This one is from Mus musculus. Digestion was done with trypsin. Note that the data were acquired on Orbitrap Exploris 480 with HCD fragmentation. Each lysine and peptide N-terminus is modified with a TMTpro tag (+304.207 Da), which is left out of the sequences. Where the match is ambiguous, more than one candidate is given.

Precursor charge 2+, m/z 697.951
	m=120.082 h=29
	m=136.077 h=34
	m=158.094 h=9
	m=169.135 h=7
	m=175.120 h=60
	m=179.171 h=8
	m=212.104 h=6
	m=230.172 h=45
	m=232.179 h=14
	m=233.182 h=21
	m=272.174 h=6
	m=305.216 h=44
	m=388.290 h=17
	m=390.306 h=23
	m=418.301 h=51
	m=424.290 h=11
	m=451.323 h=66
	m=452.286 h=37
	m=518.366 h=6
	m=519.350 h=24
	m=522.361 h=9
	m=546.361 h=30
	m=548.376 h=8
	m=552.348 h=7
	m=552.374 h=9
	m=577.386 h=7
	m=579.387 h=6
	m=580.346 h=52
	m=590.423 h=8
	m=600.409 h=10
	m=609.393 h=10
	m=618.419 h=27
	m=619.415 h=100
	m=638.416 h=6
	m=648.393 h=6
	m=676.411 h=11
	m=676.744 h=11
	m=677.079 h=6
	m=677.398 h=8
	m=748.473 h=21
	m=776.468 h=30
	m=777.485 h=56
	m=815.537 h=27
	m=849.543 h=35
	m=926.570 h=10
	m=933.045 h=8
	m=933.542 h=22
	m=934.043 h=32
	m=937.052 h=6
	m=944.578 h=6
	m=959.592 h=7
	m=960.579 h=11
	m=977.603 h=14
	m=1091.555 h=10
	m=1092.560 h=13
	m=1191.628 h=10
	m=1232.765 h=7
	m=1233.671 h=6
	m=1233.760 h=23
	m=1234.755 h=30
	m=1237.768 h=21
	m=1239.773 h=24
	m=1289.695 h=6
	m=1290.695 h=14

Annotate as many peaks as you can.
451.323 = y1 | 552.374 = y2 | 849.543 = y5 | 977.603 = y6 | 418.301 = b1 | 546.361 = b2 | 944.578 = b6 | 959.592 = y6-18 | 960.579 = y6-17 | 926.570 = b6-18 | 390.306 = a1 | 518.366 = a2 | 305.216 = cleaved tag

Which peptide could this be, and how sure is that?
IQPSLTK
Confidence in the match: 90%
Close rivals: none in contention

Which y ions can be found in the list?
y1, y2, y5 and y6.

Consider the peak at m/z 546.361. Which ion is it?
Peak m/z 546.361 -> b2: the first 2 residues (IQ), charge 1+.